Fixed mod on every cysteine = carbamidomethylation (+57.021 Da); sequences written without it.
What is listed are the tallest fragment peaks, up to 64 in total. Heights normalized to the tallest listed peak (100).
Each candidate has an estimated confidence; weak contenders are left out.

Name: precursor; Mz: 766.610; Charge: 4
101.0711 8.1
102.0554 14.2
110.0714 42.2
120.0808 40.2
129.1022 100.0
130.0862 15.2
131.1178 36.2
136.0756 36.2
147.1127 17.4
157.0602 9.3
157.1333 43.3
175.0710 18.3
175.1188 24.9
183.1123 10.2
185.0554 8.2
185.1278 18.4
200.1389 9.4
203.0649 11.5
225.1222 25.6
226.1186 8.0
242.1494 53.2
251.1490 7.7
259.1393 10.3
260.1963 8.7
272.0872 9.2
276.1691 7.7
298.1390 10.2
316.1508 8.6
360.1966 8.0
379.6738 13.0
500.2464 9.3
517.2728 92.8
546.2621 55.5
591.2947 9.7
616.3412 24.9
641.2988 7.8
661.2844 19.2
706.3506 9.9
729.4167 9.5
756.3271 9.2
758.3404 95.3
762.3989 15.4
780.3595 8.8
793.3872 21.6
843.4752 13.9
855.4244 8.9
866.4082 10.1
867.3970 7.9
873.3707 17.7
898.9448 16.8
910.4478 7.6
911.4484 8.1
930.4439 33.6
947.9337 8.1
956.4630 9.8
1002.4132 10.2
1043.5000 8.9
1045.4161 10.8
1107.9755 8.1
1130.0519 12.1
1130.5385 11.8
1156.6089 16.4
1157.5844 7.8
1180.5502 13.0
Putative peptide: IQVDTFKQNEN(deam)GEYTDHLHSASCQIK
Est. probability: 60%
Other candidates: IQVDTFKQN(deam)ENGEYTDHLHSASCQIK - 10%; IQVDTFKQNENGEYTDHLHSASCQIK via the M+1 peak - 10%; IQVDTFKQ(deam)NENGEYTDHLHSASCQIK - 10%
Protein match: Upstream-binding protein 1 (UBP1, Q9NZI7); Position in protein: 208-233
Fragment assignments (top candidate):
| m/z | ion |
|---|---|
| 101.0711 | Imm-Q |
| 102.0554 | Imm-E |
| 110.0714 | Imm-H |
| 120.0808 | Imm-F |
| 129.1022 | y1-H2O |
| 130.0862 | y1-NH3 |
| 136.0756 | Imm-Y |
| 147.1127 | y1 |
| 225.1222 | b2-NH3 |
| 242.1494 | b2 |
| 260.1963 | y2 |
| 298.1390 | internal-VDT-H2O |
| 316.1508 | internal-VDT |
| 500.2464 | internal-KQNE |
| 706.3506 | y6 |
| 780.3595 | y13^2 |
| 793.3872 | y7 |
| 930.4439 | y8 |
| 1107.9755 | y19-NH3^2 |

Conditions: The sample material stems from Homo sapiens. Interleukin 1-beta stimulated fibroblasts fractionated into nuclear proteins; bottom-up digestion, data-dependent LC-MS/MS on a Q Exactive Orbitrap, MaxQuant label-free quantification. Protease for the digest: trypsin. Fragmentation technique: HCD.